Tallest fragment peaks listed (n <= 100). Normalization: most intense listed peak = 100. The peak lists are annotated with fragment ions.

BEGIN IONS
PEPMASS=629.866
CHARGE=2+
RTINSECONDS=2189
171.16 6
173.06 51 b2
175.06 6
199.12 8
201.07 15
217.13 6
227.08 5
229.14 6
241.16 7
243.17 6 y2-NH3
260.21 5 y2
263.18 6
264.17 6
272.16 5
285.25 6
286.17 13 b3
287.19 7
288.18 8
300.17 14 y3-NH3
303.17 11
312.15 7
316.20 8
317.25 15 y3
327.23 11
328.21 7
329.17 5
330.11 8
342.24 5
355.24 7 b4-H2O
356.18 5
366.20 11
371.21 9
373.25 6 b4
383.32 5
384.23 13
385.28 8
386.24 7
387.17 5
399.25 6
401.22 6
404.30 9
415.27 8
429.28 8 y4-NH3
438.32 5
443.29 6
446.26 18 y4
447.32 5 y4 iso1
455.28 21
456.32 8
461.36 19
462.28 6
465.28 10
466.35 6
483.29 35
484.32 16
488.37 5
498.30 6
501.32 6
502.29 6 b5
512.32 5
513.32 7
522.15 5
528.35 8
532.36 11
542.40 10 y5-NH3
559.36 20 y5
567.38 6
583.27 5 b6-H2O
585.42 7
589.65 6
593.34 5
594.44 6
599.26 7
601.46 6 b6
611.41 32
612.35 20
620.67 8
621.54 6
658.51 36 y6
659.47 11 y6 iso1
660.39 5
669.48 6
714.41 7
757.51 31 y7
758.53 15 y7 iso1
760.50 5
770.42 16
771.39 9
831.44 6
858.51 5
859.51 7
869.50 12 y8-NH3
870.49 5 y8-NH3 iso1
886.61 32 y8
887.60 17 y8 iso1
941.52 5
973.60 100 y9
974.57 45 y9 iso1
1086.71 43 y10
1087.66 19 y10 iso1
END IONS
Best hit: TALSEVVIEGIK
Assignment confidence: near certain
Formula: C56H99N13O19
Observed mass: 1257.717 Da
Order not shown by the fragments: T1-A2, I11-K12

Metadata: Experimental condition: organism: enrichment culture (Acetobacterium wieringae and Comamonas sp.); material: cells; medium: H2/bicarbonate minimal medium; treatment: no isoprene; time: 10 days. Digestion was done with trypsin. For these measurements the instrument was Orbitrap Fusion Lumos and fragmentation was done by HCD. The fragment scans are low resolution (about ±0.5 m/z).